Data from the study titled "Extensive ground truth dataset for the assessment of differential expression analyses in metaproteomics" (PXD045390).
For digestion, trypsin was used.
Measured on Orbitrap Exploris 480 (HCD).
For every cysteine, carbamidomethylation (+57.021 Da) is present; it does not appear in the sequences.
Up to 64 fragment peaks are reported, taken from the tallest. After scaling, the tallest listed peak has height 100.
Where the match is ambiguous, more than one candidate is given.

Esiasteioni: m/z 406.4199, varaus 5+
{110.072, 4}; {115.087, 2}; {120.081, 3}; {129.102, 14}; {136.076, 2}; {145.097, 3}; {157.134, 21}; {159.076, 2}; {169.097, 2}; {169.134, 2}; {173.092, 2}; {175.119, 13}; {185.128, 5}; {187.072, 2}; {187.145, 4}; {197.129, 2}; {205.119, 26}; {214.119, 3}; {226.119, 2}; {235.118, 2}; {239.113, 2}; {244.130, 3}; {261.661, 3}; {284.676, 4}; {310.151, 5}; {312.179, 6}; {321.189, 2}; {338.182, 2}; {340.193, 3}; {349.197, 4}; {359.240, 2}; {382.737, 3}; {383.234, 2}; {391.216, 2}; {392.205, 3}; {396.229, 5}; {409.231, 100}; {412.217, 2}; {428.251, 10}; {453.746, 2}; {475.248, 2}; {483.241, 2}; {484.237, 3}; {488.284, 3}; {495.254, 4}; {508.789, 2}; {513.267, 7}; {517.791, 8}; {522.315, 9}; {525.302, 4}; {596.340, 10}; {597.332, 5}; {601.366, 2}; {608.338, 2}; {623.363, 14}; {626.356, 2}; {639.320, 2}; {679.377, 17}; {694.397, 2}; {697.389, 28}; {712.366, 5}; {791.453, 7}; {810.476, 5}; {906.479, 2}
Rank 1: ATHVPVGEDQKQHLELAR (very likely)
PTMs: none | Formula: C87H142N28O28 | Calculated monoisotopic mass: 2027.0548 Da | Precursor mass error: +4.1 ppm | Share of listed intensity explained: 10% | Bond coverage: 7 of 17 | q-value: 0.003 | Observed mass: 2027.063 Da
What each peak is: 175.119 y_1 | 359.240 y_3 | 488.284 y_4 | 601.366 y_5 | 712.366 y_12^2 | 475.248 y_12^3 | 173.092 b_2 | 310.151 b_3 | 145.097 a_2 | 110.072 H immonium